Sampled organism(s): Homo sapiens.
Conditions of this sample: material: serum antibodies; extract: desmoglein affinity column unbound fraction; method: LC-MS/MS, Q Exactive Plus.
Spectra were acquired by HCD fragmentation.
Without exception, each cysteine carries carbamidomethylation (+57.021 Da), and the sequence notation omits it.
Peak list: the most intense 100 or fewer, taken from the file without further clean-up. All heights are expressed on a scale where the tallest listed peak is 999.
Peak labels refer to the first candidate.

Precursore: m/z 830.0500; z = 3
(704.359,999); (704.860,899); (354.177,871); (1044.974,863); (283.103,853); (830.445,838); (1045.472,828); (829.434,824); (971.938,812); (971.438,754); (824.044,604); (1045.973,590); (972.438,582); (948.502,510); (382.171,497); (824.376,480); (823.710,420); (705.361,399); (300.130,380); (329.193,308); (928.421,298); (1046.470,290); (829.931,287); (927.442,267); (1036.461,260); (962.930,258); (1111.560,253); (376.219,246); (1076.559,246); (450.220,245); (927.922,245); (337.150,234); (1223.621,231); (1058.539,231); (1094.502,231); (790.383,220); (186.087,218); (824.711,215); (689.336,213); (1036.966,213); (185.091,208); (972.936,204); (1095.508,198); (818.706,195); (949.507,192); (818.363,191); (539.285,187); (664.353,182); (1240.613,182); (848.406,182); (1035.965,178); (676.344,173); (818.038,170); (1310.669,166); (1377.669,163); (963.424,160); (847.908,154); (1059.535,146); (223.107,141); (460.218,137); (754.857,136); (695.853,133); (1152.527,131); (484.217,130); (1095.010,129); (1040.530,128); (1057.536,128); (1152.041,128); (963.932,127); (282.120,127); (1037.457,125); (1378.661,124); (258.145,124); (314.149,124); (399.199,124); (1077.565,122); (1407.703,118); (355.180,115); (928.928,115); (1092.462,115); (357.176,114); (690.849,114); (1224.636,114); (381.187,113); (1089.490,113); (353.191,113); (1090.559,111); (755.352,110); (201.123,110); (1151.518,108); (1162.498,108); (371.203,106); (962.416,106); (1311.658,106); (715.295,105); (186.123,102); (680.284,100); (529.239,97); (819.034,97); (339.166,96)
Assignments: 376.219 -> y3; 539.285 -> y4; 676.344 -> y5; 790.383 -> y6; 927.442 -> y7; 1040.530 -> y8; 1111.560 -> y9; 1240.613 -> y10; 1377.669 -> y11; 689.336 -> y11^2; 754.857 -> y12^2; 847.908 -> y14^2; 927.922 -> y15^2; 971.438 -> y16^2; 1044.974 -> y17^2; 1094.502 -> y18^2; 1151.518 -> y19^2; 186.087 -> b2; 300.130 -> b3; 399.199 -> b4; 258.145 -> y2-17; 962.930 -> y16-17^2; 1035.965 -> y17-18^2; 1036.461 -> y17-17^2; 282.120 -> b3-18; 283.103 -> b3-17; 381.187 -> b4-18; 382.171 -> b4-17; 529.239 -> b5-17; 1092.462 -> b10-18; 680.284 -> b12-17^2; 715.295 -> b13-18^2; 1162.498 -> b20-17^2; 371.203 -> a4; 823.710 -> prec-18^3; 755.352 -> y12^2+i; 824.044 -> prec-18^3+i; 824.376 -> prec-18^3+2i; 824.711 -> prec-18^3+3i; 848.406 -> y14^2+i; 928.421 -> y15^2+i; 928.928 -> y15^2+2i; 963.424 -> y16-17^2+i; 963.932 -> y16-17^2+2i; 971.938 -> y16^2+i; 972.438 -> y16^2+2i; 972.936 -> y16^2+3i; 1036.966 -> y17-17^2+i; 1045.472 -> y17^2+i; 1045.973 -> y17^2+2i; 1046.470 -> y17^2+3i; 1095.010 -> y18^2+i; 1095.508 -> y18^2+2i; 1378.661 -> y11+i
Interpretation: QGNVFSCSVMHEALHNHYTQK via the M+1 peak, 0.90
Molecular formula: C106H159N33O33S2
Intensity explained: 57%
Residues whose order the peaks leave open: Q1-G2, S8-V9, T19-K21